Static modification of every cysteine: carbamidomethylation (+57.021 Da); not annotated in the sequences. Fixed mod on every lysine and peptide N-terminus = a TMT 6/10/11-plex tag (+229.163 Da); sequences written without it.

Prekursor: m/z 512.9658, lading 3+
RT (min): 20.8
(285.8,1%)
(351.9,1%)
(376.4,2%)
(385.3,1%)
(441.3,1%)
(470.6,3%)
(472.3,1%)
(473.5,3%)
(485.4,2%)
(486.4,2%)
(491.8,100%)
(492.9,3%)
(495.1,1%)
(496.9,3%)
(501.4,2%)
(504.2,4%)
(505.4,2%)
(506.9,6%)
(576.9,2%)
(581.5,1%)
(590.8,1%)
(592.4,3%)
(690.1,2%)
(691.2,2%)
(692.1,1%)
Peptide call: RLVM[Oxidation]AESEK 0.90
Modifications: oxidation on M4; Chemical formula: C60[13C]8H119N15[15N]2O20S; Precursor mass error: +0.6 ppm; Explained intensity: 5%; Protein: Nuclear mitotic apparatus protein 1 (NUMA1, Q14980); Location: 1253-1261; Measured neutral mass: 1535.876 Da; Residues whose order the peaks leave open: R1-V3, M4-E6, S7-K9
Matched peaks: 470.6 y6^2; 473.5 b6^2; 592.4 y3

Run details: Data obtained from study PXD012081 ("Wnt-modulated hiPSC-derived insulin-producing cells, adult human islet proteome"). The sample material stems from Homo sapiens. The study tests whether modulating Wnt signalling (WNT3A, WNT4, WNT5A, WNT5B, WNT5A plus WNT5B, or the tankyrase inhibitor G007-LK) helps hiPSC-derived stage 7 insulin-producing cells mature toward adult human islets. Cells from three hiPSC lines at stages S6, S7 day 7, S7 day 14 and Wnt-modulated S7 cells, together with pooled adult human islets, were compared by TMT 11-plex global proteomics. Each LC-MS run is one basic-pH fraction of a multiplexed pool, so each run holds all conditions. enzyme=trypsin. MS instrument: Orbitrap Fusion | fragmentation: CID. MS2 resolution: low (0.5 m/z tolerance).